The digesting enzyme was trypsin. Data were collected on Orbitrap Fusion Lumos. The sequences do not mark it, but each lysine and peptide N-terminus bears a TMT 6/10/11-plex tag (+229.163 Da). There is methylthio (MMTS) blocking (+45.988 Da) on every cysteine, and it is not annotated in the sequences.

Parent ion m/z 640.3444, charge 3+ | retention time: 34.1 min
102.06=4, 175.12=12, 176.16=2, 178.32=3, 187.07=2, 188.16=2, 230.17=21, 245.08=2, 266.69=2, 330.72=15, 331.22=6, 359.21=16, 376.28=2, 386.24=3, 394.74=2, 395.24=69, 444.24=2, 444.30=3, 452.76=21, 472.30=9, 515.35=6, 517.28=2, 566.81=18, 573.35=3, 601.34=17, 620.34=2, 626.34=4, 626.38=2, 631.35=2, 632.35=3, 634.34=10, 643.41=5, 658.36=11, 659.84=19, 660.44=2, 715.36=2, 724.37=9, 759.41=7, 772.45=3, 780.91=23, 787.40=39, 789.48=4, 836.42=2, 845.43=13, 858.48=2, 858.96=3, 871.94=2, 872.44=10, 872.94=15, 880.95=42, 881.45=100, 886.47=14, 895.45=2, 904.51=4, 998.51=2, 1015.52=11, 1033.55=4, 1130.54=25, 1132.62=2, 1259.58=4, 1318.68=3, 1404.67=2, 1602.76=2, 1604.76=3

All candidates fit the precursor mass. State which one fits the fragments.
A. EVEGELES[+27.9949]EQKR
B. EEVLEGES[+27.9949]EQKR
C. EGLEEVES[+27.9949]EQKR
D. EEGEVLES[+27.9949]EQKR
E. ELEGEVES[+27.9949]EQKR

Answer: E
Match counts for b and y ions: 17 for A, 17 for B, 21 for C, 17 for D and 25 for E.

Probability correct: 90%
Fragment matches: 175.12 y1, 266.69 y2 2+, 660.44 y3, 330.72 y3 2+, 789.48 y4, 395.24 y4 2+, 904.51 y5, 452.76 y5 2+, 1033.55 y6, 517.28 y6 2+, 1132.62 y7, 566.81 y7 2+, 1318.68 y9, 659.84 y9 2+, 724.37 y10 2+, 780.91 y11 2+, 359.21 b1, 472.30 b2, 601.34 b3, 658.36 b4, 787.40 b5, 886.47 b6, 1015.52 b7, 1130.54 b8, 1259.58 b9, 515.35 y2-NH3, 643.41 y3-NH3, 772.45 y4-NH3, 386.24 y4-H2O 2+, 444.24 y5-NH3 2+, 715.36 y10-H2O 2+, 331.22 a1, 444.30 a2, 573.35 a3, 759.41 a5, 858.48 a6, 634.34 prec-H2O 3+, 187.07 int(EG), 245.08 int(ES[+27.9949]), 102.06 immonium E, 230.17 cleaved tag